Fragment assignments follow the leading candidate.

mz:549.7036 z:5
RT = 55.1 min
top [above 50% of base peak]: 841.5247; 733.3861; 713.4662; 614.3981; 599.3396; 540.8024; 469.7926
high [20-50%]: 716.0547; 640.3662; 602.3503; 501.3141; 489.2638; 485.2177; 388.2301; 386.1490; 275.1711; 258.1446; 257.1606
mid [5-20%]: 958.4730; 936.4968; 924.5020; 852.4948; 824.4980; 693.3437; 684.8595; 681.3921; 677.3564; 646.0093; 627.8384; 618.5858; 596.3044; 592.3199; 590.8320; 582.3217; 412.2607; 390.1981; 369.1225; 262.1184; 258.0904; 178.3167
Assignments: 275.17 [y2 +QK]; 390.20 [y3 +D]; 489.26 [y4 +V]; 602.35 [y5 +L]; 852.49 [y7 +HL]; 592.32 [y10^2 +GHH]; 627.84 [y11^2 +A]; 684.86 [y12^2 +N]; 733.39 [y13^2 +P]; 646.01 [y17^3]; 716.05 [y19^3 +PI]; 599.34 [b5]; 924.50 [b8 +PID]; 590.83 [b10^2 +KQ]; 640.37 [b11^2 +V]; 677.36 [b18^3]; 257.16 [y2-H2O]; 258.14 [y2-NH3]; 582.32 [PIDKQ internal]; 681.39 [PIDKQV internal]
Best match: KLDLEPIDKQVPNAGHHHLLVDQK, probability 99%
Modified residues: none
Elemental formula: C122H198N36O36
Monoisotopic mass: 2743.4769 Da
Bond coverage: 14 of 23
Probably mixed in: C[Carbamidomethyl]PQVLINVR/2 at m/z 549.81, with 258.09 [b2]; 386.15 [b3]; 388.23 [y3]; 485.22 [b4]; 501.31 [y4]; 614.40 [y5]; 713.47 [y6]; 841.52 [y7]

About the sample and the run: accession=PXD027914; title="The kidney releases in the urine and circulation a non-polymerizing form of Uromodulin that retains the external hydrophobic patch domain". Experimental condition: organism: Homo sapiens; method: Orbitrap Fusion Lumos, trypsin digest, EThcD. The enzyme used for digestion was trypsin. Fragment ions were generated by HCD.